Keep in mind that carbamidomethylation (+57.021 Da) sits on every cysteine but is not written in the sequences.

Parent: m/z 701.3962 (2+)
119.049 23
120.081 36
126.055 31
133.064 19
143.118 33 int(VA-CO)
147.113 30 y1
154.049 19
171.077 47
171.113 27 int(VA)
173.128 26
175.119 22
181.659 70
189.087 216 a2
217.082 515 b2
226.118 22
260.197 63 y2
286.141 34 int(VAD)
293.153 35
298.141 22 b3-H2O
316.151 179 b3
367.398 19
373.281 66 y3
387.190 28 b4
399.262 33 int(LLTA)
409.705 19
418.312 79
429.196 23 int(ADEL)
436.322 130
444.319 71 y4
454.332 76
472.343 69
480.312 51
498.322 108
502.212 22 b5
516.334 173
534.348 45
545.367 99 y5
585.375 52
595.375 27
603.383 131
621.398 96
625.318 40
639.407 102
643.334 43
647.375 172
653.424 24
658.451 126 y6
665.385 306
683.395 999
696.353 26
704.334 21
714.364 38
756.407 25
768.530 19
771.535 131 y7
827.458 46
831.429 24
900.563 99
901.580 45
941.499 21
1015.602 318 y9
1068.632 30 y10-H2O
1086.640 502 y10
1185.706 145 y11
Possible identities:
1. SEVADELLTALLK [99%]
Calculated monoisotopic mass: 1400.7763 Da; Precursor mass error: +1.1 ppm; Backbone bonds with an ion: 11 of 12; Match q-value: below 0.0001; Protein match: Uncharacterized HTH-type transcriptional regulator Rv1828 (Rv1828, P9WME7); Order not fixed by the main ion series: S1-E2

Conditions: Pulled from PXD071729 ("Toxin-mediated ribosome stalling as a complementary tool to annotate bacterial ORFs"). This sample is of Mycobacterium tuberculosis H37Rv origin. Protease: trypsin. Data were collected on Orbitrap Eclipse.